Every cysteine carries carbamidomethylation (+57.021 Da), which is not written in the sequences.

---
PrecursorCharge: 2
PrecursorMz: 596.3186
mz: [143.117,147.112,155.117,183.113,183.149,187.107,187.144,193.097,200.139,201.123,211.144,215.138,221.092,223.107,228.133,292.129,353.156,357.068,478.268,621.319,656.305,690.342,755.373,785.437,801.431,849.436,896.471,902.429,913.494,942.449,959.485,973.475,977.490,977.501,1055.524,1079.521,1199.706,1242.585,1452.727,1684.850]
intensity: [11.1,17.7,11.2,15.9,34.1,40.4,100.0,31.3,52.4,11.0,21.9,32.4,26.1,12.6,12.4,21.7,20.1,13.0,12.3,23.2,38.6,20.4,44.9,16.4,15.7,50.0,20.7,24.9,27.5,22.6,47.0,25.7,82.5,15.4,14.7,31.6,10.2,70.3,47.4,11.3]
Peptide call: TLQEELM(ox)ALK
Probability correct: 75%
Other contenders: another sequence or form (confidence 25%)
Fragment assignments:
y1	147.11
a2	187.14
b2	215.14
y4	478.27
y7-CH4SO	785.44
y7	849.44
y8-CH4SO	913.49
y8-H2O	959.49
y8	977.50

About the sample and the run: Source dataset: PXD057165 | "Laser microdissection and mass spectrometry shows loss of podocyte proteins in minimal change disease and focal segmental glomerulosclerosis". The sample was sourced from Homo sapiens. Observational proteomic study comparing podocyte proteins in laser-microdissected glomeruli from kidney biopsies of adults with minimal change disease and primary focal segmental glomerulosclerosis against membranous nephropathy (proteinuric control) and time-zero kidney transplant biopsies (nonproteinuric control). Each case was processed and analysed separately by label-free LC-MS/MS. Sample details: material: kidney glomeruli (laser-microdissected, FFPE biopsy); clinical group: control (time zero kidney transplant). The protease used was trypsin. Instrument: Q Exactive.